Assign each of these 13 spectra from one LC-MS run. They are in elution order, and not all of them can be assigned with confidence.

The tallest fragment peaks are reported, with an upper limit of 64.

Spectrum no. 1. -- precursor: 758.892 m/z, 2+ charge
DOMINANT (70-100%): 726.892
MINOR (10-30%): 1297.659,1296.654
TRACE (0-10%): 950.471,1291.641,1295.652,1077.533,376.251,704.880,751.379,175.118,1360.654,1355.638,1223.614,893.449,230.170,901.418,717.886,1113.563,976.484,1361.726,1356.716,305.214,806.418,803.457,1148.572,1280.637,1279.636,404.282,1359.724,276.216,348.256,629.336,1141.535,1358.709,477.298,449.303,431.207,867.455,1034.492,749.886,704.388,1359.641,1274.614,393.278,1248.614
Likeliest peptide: (tmtpro)-ATM(ox)SGVTTC(cam)LR (prob. 85%)
Modified residues: a TMTpro tag on the N-terminus, oxidation on M3 and carbamidomethylation on C9
Theoretical neutral mass: 1515.7710 Da
Matched intensity: 56%
Termini: one end was not made by the enzyme
Peak identities:
175.12	y1
305.21	tag ion
348.26	a1
376.25	b1
431.21	y3-NH3
449.30	a2
477.30	b2
704.39	b5-CH4SO
726.89	parent-CH4SO 2+
749.89	parent-H2O 2+
803.46	b6-CH4SO
806.42	y7
867.46	b6
893.45	y8
976.48	y9-CH4SO
1077.53	y10-CH4SO
1141.54	y10

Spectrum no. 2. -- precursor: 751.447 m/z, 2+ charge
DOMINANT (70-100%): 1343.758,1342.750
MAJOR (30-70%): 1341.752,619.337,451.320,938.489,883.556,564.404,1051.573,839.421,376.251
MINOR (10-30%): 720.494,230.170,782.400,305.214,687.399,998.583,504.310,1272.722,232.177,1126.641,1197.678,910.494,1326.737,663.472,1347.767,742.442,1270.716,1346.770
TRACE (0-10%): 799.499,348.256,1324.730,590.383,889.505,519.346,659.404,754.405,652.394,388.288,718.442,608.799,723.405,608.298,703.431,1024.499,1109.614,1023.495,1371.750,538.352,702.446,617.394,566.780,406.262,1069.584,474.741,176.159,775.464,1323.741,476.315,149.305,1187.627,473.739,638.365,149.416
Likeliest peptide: (tmtpro)-AQDYGVLK(tmtpro) (prob. 99%)
Modified residues: a TMTpro tag on the N-terminus and a TMTpro tag on K8
Theoretical neutral mass: 1500.8797 Da
Matched intensity: 51%
Termini: one end was not made by the enzyme
Peak identities:
305.21	tag ion
348.26	a1
376.25	b1
451.32	y1
476.32	a2
504.31	b2
564.40	y2
619.34	b3
663.47	y3
720.49	y4
742.44	parent-H2O 2+
754.41	a4
782.40	b4
839.42	b5
883.56	y5
910.49	a6
938.49	b6
998.58	y6
1051.57	b7
1109.61	y7-NH3
1126.64	y7

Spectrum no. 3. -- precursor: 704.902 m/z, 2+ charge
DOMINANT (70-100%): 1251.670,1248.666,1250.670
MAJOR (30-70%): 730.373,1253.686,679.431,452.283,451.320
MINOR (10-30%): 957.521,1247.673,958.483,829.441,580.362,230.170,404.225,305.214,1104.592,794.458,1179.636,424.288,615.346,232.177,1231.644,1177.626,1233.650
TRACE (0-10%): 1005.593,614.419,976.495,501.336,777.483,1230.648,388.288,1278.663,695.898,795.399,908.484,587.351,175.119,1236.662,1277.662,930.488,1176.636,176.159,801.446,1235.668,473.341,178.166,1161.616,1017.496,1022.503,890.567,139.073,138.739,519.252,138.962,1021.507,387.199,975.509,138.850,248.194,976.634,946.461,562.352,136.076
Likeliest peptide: (tmtpro)-PVIYIDQTR (prob. 65%)
Peak identities:
136.08	immonium Y
175.12	y1
305.21	tag ion
387.20	y3-NH3
404.23	y3
473.34	a2
501.34	b2
519.25	y4
614.42	b3
695.90	parent-H2O 2+
777.48	b4
795.40	y6
890.57	b5
908.48	y7
1005.59	b6

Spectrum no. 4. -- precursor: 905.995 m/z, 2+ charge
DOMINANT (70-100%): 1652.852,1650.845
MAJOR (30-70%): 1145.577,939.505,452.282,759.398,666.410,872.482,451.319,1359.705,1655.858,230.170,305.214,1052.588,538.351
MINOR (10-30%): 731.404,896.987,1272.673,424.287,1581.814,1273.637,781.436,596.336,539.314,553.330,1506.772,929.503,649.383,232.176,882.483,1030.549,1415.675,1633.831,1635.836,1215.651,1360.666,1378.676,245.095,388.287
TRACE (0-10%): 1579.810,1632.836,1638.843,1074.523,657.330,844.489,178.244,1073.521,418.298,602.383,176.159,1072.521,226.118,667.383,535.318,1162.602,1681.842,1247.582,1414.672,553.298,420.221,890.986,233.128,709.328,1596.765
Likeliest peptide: (tmtpro)-FSGYLGTDQSK(tmtpro) (prob. 99%)
Modified residues: a TMTpro tag on the N-terminus and a TMTpro tag on K11
Theoretical neutral mass: 1809.9758 Da
Matched intensity: 60%
Termini: one end was not made by the enzyme
Peak identities:
305.21	tag ion
424.29	a1
451.32	y1
452.28	b1
538.35	y2
539.31	b2
596.34	b3
649.38	y3-NH3
666.41	y3
731.40	a4
759.40	b4
781.44	y4
844.49	a5
872.48	b5
882.48	y5
896.99	parent-H2O 2+
929.50	b6
939.51	y6
1030.55	b7
1052.59	y7
1145.58	b8
1215.65	y8
1272.67	y9
1273.64	b9
1359.71	y10
1360.67	b10

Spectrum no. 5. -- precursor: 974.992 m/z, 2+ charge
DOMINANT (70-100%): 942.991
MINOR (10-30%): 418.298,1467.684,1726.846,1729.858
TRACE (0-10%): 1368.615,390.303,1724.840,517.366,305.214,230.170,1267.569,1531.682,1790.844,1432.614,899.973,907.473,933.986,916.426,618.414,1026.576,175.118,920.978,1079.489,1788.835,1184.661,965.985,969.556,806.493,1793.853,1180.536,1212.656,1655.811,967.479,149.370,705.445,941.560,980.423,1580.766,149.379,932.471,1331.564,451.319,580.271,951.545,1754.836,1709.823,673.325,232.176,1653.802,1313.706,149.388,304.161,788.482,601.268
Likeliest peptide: (tmtpro)-IVTSTYGWTANM(ox)ER (prob. 99%)
Modified residues: a TMTpro tag on the N-terminus and oxidation on M12
Theoretical neutral mass: 1947.9685 Da
Matched intensity: 74%
Termini: one end was not made by the enzyme
Peak identities:
175.12	y1
304.16	y2
305.21	tag ion
390.30	a1
418.30	b1
517.37	b2
618.41	b3
673.33	y6-CH4SO
705.45	b4
788.48	b5-H2O
806.49	b5
916.43	y8-CH4SO
941.56	a6
942.99	parent-CH4SO 2+
951.55	b6-H2O
965.99	parent-H2O 2+
969.56	b6
980.42	y8
1026.58	b7
1079.49	y9-CH4SO
1180.54	y10-CH4SO
1184.66	a8
1212.66	b8
1267.57	y11-CH4SO
1313.71	b9
1331.56	y11
1368.62	y12-CH4SO
1432.61	y12
1467.68	y13-CH4SO
1531.68	y13

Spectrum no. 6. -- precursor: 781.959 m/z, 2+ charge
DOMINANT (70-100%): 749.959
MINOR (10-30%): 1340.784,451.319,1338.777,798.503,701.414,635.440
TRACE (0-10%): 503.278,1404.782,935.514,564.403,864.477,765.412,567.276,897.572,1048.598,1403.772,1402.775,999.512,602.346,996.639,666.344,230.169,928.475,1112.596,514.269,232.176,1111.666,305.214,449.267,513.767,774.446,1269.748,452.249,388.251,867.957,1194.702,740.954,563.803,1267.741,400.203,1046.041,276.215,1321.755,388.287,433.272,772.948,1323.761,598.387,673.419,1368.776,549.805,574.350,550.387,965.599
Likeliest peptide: (tmtpro)-M(ox)DVVYALK(tmtpro) (prob. 99%)
Modified residues: a TMTpro tag on the N-terminus, oxidation on M1 and a TMTpro tag on K8
Theoretical neutral mass: 1561.9035 Da
Matched intensity: 69%
Termini: one end was not made by the enzyme
Peak identities:
305.21	tag ion
451.32	y1
452.25	b1
503.28	b2-CH4SO
564.40	y2
567.28	b2
602.35	b3-CH4SO
635.44	y3
666.34	b3
701.41	b4-CH4SO
749.96	parent-CH4SO 2+
765.41	b4
772.95	parent-H2O 2+
798.50	y4
864.48	b5-CH4SO
897.57	y5
928.48	b5
935.51	b6-CH4SO
996.64	y6
999.51	b6
1048.60	b7-CH4SO
1111.67	y7
1112.60	b7

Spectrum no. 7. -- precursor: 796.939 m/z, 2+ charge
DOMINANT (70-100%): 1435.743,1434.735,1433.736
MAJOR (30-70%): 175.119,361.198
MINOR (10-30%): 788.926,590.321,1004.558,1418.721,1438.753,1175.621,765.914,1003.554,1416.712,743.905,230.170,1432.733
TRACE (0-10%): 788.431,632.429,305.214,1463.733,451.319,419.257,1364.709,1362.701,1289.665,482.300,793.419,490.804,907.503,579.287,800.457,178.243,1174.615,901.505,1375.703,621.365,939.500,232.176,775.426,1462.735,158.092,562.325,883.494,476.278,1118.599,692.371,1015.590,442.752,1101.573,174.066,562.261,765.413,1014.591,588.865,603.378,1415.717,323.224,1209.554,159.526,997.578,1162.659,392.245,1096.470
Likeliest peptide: (tmtpro)-NGNPITIFQER (prob. 99%)
Modified residues: a TMTpro tag on the N-terminus
Theoretical neutral mass: 1591.8643 Da
Matched intensity: 22%
Termini: one end was not made by the enzyme
Peak identities:
158.09	y1-NH3
175.12	y1
305.21	tag ion
419.26	b1
476.28	b2
562.26	y4-NH3
562.33	a3
579.29	y4
590.32	b3
692.37	y5
788.43	parent-NH3 2+
793.42	y6
800.46	b5
883.49	b6-H2O
901.51	b6
1003.55	y8
1014.59	b7
1015.59	b7 M+1
1174.62	y10

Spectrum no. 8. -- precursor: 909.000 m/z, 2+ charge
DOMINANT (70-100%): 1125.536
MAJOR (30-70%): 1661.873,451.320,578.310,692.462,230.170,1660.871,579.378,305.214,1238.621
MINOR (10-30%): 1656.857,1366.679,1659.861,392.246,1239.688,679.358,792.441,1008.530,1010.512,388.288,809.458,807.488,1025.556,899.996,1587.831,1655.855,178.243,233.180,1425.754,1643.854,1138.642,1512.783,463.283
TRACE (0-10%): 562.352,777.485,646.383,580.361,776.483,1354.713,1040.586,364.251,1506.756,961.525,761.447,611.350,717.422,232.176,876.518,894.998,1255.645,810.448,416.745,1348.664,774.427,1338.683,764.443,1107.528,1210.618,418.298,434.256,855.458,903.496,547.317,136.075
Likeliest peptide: (tmtpro)-SADTLW(diox)DIQK(tmtpro) (prob. 90%)
Modified residues: a TMTpro tag on the N-terminus, dioxidation on W6 and a TMTpro tag on K10
Theoretical neutral mass: 1815.9864 Da
Matched intensity: 60%
Peak identities:
305.21	tag ion
364.25	a1
392.25	b1
451.32	y1
463.28	b2
562.35	y2-NH3
578.31	b3
579.38	y2
679.36	b4
692.46	y3
764.44	a5
774.43	b5-H2O
792.44	b5
807.49	y4
900.00	parent-H2O 2+
1008.53	y5-NH3
1010.51	b6
1025.56	y5
1107.53	b7-H2O
1125.54	b7
1138.64	y6
1210.62	a8
1238.62	b8
1239.69	y7
1338.68	a9
1348.66	b9-H2O
1354.71	y8
1366.68	b9
1425.75	y9

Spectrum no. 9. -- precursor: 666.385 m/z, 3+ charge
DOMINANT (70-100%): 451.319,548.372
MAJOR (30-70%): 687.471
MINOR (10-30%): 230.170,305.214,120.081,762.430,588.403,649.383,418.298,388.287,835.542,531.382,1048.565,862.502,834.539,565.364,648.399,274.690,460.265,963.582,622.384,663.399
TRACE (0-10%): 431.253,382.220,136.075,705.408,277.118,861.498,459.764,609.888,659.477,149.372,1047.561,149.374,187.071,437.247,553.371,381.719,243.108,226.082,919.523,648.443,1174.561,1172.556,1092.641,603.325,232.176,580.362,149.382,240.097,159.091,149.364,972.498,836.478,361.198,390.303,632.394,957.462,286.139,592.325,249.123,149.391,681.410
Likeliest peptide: (tmtpro)-LLGVFEQNQDPK(tmtpro) picked at isotope +1 (prob. 99%)
Modified residues: a TMTpro tag on the N-terminus and a TMTpro tag on K12
Theoretical neutral mass: 1995.1286 Da
Matched intensity: 54%
Peak identities:
120.08	immonium F
243.11	int QN
249.12	int FE-CO
274.69	y2 2+
277.12	int FE
305.21	tag ion
390.30	a1
418.30	b1
451.32	y1
531.38	b2
548.37	y2
588.40	b3
659.48	a4
663.40	y3
687.47	b4
834.54	b5
835.54	b5 M+1
963.58	b6

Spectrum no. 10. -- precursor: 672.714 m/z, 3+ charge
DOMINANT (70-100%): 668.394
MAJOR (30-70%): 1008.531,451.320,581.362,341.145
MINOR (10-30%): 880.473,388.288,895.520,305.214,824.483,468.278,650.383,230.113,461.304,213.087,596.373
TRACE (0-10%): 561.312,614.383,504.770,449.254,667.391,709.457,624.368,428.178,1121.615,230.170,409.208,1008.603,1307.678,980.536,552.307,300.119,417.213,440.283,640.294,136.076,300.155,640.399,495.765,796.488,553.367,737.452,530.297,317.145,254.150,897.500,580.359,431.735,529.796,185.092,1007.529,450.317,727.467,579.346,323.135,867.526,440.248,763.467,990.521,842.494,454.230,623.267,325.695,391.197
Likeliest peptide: (tmtpro)-YISPDQLAD(-h2o)LYK(tmtpro) (prob. 70%)
Peak identities:
136.08	immonium Y
185.09	int SP
213.09	int PD
300.12	int SPD
305.21	tag ion
341.15	int PDQ
428.18	int SPDQ
440.28	a1
451.32	y1
454.23	int PDQL
468.28	b1
553.37	a2
581.36	b2
596.37	y2-H2O
614.38	y2
640.40	a3
650.38	b3-H2O
668.39	b3
709.46	y3-H2O
727.47	y3
824.48	y4
880.47	b5
895.52	y5
980.54	a6
990.52	b6-H2O
1008.53	b6
1008.60	y6
1121.62	b7

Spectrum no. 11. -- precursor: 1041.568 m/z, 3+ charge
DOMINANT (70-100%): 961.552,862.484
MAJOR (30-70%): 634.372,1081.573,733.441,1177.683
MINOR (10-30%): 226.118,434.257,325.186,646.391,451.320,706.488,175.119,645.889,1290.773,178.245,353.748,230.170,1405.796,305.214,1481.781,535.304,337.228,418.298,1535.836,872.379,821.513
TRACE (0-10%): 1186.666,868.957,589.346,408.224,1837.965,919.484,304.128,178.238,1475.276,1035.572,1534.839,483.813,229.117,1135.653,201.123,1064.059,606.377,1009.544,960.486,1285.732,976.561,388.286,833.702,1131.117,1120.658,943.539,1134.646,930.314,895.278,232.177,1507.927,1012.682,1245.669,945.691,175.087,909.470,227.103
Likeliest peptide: (tmtpro)-ETVVEVPQVTW(ox)EDIGGLEDVK(tmtpro)R (prob. 90%)
Modified residues: a TMTpro tag on the N-terminus, oxidation on W11 and a TMTpro tag on K21
Theoretical neutral mass: 3121.6792 Da
Matched intensity: 74%
Peak identities:
175.12	y1
201.12	int TV
226.12	int PQ
229.12	int VE
304.13	int TW(ox)
305.21	tag ion
325.19	int VPQ
353.75	y3 2+
434.26	b1
535.30	b2
589.35	y8 2+
606.38	a3
634.37	b3
645.89	y9 2+
646.39	y9 2+ M+1
706.49	y3
733.44	b4
821.51	y4
862.48	b5
868.96	y12 2+
919.48	y13 2+
943.54	b6-H2O
961.55	b6
1035.57	parent-H2O 3+
1081.57	y16 2+
1120.66	y7
1131.12	y17 2+
1177.68	y8
1186.67	b8
1285.73	b9
1290.77	y9
1405.80	y10
1534.84	y11
1535.84	y11 M+1
1837.97	y13

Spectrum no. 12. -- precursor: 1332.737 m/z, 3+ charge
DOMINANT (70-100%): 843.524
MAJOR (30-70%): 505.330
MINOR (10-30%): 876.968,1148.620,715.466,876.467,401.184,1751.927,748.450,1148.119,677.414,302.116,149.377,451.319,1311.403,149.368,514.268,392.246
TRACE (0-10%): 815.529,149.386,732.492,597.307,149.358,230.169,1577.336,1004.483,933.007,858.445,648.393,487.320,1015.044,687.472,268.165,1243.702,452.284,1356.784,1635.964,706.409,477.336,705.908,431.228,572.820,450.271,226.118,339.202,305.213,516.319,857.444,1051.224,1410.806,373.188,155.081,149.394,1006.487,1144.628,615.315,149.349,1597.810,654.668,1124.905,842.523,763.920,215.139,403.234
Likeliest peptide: (tmtpro)-SLPLQPGM(ox)VITIEPGIYIPEDDK(tmtpro)DAPEK(tmtpro) picked at isotope +2 (prob. 85%); or (tmtpro)-SLPLQP(ox)GMVITIEPGIYIPEDDK(tmtpro)DAPEK(tmtpro) picked at isotope +2 (prob. 15%)
The peaks do not settle the modification site.
Modified residues: a TMTpro tag on the N-terminus, oxidation on M8, a TMTpro tag on K23 and a TMTpro tag on K28
Theoretical neutral mass: 3993.1842 Da
Matched intensity: 77%
Peak identities (first sequence):
155.08	int PG
215.14	int IT
226.12	int QP
268.17	int PGI
302.12	int PGM(ox)
305.21	tag ion
339.20	int PLQ
392.25	b1
401.18	int PGM(ox)V
431.23	int PGIY
451.32	y1
452.28	int LPLQ
477.34	a2
487.32	b2-H2O
505.33	b2
514.27	int PGM(ox)VI
615.32	int PGM(ox)VIT
648.39	y6 2+
677.41	y3
687.47	a4
705.91	y7 2+
706.41	y7 2+ M+1
715.47	b4
748.45	y4
815.53	a5
843.52	b5
876.47	y10 2+
876.97	y10 2+ M+1
933.01	y11 2+
1004.48	int PEDDK(tmtpro)D
1144.63	b8
1148.12	y15 2+
1148.62	y15 2+ M+1
1243.70	b9
1356.78	b10
1410.81	y7
1635.96	b13-CH4SO
1751.93	y10

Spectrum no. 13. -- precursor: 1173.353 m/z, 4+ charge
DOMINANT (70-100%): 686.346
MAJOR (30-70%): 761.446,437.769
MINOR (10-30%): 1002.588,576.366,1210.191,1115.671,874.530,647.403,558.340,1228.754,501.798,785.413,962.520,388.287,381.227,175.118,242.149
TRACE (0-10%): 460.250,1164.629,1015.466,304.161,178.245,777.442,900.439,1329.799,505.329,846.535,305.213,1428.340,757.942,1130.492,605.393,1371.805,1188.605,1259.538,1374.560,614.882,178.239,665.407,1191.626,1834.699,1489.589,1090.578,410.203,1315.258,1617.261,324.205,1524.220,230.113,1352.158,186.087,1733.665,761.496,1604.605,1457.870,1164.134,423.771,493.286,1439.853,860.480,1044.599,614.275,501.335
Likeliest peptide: (tmtpro)-SLAANLQLLTQGQSEQK(tmtpro)PLILTEDDDEDDDVPEGVER picked at isotope +1 (prob. 99%)
Modified residues: a TMTpro tag on the N-terminus and a TMTpro tag on K17
Theoretical neutral mass: 4688.3802 Da
Matched intensity: 71%
Peak identities:
175.12	y1
186.09	int AN
230.11	int TQ
242.15	int LQ
304.16	y2
305.21	tag ion
460.25	y4
505.33	b2
576.37	b3
647.40	b4
686.35	y6
761.45	b5
777.44	int SEQK(tmtpro)
785.41	y7
846.54	a6
874.53	b6
900.44	y8
1002.59	b7
1015.47	y9
1115.67	b8
1130.49	y10
1210.19	b17 2+
1228.75	b9
1259.54	y11
1315.26	b19 2+
1329.80	b10
1352.16	y21 2+
1371.81	b20 2+
1374.56	y12
1428.34	b21 2+
1439.85	b11-H2O
1457.87	b11
1489.59	y13
1524.22	y24 2+
1604.61	y14
1733.67	y15
1834.70	y16

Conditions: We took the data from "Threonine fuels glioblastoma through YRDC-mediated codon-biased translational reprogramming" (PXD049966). The sample was sourced from Homo sapiens. The study asks how threonine and the tRNA t6A-modifying enzyme YRDC support elevated translation in glioblastoma stem cells. Proteomes of patient-derived glioblastoma stem cells grown in control or threonine-altered medium were compared using multiplexed TMTpro labelling. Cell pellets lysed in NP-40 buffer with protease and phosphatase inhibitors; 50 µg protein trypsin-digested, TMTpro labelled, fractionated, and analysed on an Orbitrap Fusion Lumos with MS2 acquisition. Sample conditions: strain: GSC456; material: glioblastoma stem cells; health: glioblastoma; fraction: 04. enzyme=trypsin. The mass spectrometer used was Orbitrap Fusion Lumos, with HCD as the fragmentation method.